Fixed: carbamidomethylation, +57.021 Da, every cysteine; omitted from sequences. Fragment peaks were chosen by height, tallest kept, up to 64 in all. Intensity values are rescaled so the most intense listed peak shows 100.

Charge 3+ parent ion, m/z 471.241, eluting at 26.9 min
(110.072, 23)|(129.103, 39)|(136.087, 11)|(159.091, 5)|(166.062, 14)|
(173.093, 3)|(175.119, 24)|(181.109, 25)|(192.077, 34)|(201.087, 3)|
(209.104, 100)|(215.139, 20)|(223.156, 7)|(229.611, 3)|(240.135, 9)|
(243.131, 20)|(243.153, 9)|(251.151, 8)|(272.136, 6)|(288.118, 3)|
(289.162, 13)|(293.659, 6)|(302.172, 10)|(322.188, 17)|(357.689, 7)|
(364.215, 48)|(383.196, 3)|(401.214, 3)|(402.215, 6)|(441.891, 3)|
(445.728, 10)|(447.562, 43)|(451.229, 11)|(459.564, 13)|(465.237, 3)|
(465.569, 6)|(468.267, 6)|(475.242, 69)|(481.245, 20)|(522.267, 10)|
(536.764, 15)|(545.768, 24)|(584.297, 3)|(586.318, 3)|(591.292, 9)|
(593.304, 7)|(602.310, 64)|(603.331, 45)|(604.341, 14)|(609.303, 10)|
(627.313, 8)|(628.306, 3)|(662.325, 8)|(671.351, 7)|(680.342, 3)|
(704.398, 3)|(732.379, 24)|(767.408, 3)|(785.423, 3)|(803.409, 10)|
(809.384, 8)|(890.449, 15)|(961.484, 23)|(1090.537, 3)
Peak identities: y1 at 175.119, y2 at 289.162, y3 at 475.242, y4 at 603.331, y4 2+ at 302.172, y5 at 732.379, y6 at 803.409, y6 2+ at 402.215, y7 at 890.449, y7 2+ at 445.728, y8 at 961.484, y8 2+ at 481.245, y9 at 1090.537, y9 2+ at 545.768, y10 2+ at 602.310, y11 3+ at 447.562, b2 at 209.104, b3 at 322.188, b4 at 451.229, b5 at 522.267, b6 at 609.303, b7 at 680.342, b8 at 809.384, y2-NH3 at 272.136, y3-NH3 2+ at 229.611, y4-NH3 2+ at 293.659, y5-H2O 2+ at 357.689, y9-H2O 2+ at 536.764, y10-H2O 2+ at 593.304, b6-H2O at 591.292, b7-H2O at 662.325, a2 at 181.109, p-H2O 3+ at 465.237, p-NH3 3+ at 465.569, int(EA-CO) at 173.093, int(EA) at 201.087, int(HL-CO) at 223.156, int(HL) at 251.151, int(EAS) at 288.118, imm(H) at 110.072, imm(W) at 159.091
Proposed peptide: AHLEASAEKWNR, probability 0.99
Elemental formula: C61H94N20O19
Theoretical neutral mass: 1410.7004 Da
Matched intensity: 72%
Bonds covered: 11 of 11
Protein match: Utrophin (UTRN, P46939)
Protein positions: 2552-2563
Species: Homo sapiens
Precursor neutral mass: 1410.701 Da
Order taken from the database: none

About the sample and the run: organism=Homo sapiens. Digested with trypsin. The technique used to fragment the peptides was HCD.